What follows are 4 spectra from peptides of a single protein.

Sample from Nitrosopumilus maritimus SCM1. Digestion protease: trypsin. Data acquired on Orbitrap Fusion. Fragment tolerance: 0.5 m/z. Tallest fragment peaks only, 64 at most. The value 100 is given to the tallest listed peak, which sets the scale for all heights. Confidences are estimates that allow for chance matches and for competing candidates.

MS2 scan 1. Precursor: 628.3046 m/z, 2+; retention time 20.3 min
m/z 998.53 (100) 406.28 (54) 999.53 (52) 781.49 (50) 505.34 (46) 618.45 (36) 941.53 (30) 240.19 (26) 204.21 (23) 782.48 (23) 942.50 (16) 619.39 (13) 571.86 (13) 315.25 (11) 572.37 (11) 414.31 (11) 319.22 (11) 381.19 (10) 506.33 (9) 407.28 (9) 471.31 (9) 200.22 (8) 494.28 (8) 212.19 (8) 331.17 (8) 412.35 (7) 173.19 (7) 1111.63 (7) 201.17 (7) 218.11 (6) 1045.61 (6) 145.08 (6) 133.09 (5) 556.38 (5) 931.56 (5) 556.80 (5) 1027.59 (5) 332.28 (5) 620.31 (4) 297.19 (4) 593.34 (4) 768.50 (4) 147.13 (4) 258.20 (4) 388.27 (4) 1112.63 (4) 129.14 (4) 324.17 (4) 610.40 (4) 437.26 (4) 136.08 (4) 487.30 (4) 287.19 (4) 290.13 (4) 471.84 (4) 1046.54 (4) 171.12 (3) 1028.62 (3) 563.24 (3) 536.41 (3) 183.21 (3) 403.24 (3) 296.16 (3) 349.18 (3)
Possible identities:
#1 GSLGC[+57.0215]YIVSDGK [almost certain]
Assigned peaks:
y9: 998.53
y4: 406.28
y9+i: 999.53
y7: 781.49
y5: 505.34
y6: 618.45
y8: 941.53
b3-H2O: 240.19
y2: 204.21
y7+i: 782.48
y8+i: 942.50
b4: 315.25
y3: 319.22
y5+i: 506.33
y4+i: 407.28
y8(2+): 471.31
y10: 1111.63
b2: 145.08
y10(2+): 556.38
b4-H2O: 297.19
y1: 147.13
b3: 258.20
y4-H2O: 388.27
y10+i: 1112.63
y1-H2O: 129.14
a6: 610.40
imm. Y: 136.08
y5-H2O: 487.30
a4: 287.19

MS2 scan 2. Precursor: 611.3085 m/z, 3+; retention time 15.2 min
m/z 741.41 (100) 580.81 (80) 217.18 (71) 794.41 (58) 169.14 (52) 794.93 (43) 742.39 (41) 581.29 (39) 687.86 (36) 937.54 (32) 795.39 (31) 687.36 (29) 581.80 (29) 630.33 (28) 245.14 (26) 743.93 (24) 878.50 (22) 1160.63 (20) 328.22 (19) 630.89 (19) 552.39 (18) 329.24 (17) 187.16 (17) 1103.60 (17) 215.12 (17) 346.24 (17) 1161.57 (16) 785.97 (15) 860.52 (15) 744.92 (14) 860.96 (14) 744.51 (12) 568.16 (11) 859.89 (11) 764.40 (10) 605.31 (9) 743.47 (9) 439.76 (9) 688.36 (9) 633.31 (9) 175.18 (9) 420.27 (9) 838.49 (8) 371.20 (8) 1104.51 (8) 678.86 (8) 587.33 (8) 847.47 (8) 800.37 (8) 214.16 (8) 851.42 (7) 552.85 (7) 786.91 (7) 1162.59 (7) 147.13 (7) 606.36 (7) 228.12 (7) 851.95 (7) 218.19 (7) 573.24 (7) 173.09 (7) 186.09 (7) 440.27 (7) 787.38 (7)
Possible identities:
#1 IMTLNVGPQHPGSGHMR [almost certain]
Assigned peaks:
y7: 741.41
y11(2+): 580.81
a2: 217.18
y15(2+): 794.41
y7+i: 742.39
y13(2+): 687.36
y12(2+): 630.33
b2: 245.14
y14(2+): 743.93
y8: 878.50
y11: 1160.63
b3-H2O: 328.22
y10(2+): 552.39
y10: 1103.60
b3: 346.24
y11+i: 1161.57
y16(2+): 859.89
y8(2+): 439.76
y1: 175.18
y7(2+): 371.20
y10+i: 1104.51
y5: 587.33
b5: 573.24

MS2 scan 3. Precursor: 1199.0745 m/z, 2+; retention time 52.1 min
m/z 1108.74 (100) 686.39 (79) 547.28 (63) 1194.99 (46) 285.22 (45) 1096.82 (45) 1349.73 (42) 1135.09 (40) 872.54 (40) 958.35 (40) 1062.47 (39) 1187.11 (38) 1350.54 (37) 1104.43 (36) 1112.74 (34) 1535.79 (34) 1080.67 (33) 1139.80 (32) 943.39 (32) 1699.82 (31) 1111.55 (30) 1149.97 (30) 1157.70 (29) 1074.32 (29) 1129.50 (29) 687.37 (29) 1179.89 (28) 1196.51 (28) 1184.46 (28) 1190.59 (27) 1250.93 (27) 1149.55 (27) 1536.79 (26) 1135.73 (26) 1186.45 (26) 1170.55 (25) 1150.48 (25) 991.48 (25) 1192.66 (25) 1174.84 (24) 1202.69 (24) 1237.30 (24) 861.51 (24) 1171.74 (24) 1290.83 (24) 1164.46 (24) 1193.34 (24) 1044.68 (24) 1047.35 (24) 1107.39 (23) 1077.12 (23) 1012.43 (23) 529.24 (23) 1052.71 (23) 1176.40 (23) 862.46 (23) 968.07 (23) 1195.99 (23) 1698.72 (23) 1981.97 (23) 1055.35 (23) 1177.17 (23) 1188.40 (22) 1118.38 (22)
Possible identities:
#1 LGNMPSVYWSLNYWPVEADR [almost certain]
Assigned peaks:
y6: 686.39
b3: 285.22
y11: 1349.73
y7: 872.54
y11+i: 1350.54
y12: 1535.79
y15(2+): 943.39
y6+i: 687.37
y9: 1149.55
y12+i: 1536.79
b10: 1135.73
y16(2+): 991.48
b8: 862.46
y13: 1698.72
y16: 1981.97

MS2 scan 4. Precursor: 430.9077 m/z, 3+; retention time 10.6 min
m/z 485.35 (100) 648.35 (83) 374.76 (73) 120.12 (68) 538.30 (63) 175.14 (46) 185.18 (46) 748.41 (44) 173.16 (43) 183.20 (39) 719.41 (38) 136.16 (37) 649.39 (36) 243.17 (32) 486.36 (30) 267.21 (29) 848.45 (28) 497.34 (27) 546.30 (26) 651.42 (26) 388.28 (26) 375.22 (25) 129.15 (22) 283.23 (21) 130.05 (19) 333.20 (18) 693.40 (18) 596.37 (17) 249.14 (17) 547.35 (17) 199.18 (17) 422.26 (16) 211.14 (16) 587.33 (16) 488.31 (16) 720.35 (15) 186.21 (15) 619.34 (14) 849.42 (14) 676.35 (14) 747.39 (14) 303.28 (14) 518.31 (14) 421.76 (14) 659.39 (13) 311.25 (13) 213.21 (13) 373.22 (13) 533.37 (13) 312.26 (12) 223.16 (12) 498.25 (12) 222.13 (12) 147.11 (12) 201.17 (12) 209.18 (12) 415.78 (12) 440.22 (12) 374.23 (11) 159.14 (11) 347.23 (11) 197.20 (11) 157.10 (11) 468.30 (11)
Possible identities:
#1 VTHAHFIPGGVR [almost certain]
Assigned peaks:
y5: 485.35
imm. F: 120.12
y1: 175.14
a2: 173.16
y5(2+): 243.17
y5+i: 486.36
b5: 546.30
y4: 388.28
b6: 693.40
y11(2+): 596.37
y7(2+) or b11(3+): 373.22
b2: 201.17
b6(2+): 347.23

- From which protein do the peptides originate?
  NADH dehydrogenase (Quinone) (Nmar_0279, A9A347).

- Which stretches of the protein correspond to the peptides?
  IMTLNVGPQHPGSGHMR (18-34), VTHAHFIPGGVR (160-171), GSLGCYIVSDGK (320-331), LGNMPSVYWSLNYWPVEADR (359-378).

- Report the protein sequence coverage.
  Of the 378 residues in the protein, the peptides cover 61, or 16%.